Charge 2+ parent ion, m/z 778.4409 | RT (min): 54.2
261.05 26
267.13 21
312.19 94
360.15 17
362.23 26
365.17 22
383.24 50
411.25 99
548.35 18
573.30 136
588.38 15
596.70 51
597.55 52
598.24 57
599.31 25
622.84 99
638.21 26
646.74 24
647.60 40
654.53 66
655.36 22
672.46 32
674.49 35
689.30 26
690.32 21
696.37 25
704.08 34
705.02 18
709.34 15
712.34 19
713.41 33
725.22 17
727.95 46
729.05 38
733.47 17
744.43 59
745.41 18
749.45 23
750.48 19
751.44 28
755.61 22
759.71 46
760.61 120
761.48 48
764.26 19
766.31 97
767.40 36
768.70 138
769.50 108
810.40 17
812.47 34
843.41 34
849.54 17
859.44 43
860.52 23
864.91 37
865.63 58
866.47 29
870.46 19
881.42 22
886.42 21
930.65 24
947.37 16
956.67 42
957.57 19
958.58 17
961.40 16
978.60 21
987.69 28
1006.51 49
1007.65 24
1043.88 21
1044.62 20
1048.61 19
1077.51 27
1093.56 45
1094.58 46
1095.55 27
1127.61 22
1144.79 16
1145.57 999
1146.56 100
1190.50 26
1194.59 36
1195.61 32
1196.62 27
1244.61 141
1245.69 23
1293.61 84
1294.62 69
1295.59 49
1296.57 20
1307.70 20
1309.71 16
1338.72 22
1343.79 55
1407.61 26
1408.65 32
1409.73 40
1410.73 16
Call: VLVVPTNEELMIAK, 99%
Error: -1.2 ppm; Explained intensity: 41%; Bond coverage: 6 of 13; Residues the ladder does not order: V1-L2, P5-L10, M11-I12
Peak assignments: y10 1145.57, y10++ 573.30, y11 1244.61, y11++ 622.84, y12 1343.79, b3 312.19, b4 411.25, b10 1094.58, b12 1338.72, b13 1409.73, y10-H2O 1127.61, b10-NH3 1077.51, a4 383.24, b10 isotope 1095.55, y10 isotope 1146.56, y11 isotope 1245.69, b13 isotope 1410.73

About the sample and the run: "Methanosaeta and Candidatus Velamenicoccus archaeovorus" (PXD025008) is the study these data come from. Experimental condition: run type: fraction series; organism: Methanosaeta and Candidatus Velamenicoccus archaeovorus (enrichment culture); material: cells; medium: methanogenic medium with limonene as carbon source; fraction: gel slice 02. Proteolytic enzyme: trypsin. MS/MS on LTQ Orbitrap Velos, fragmentation by CID. MS2 resolution: low (0.5 m/z tolerance).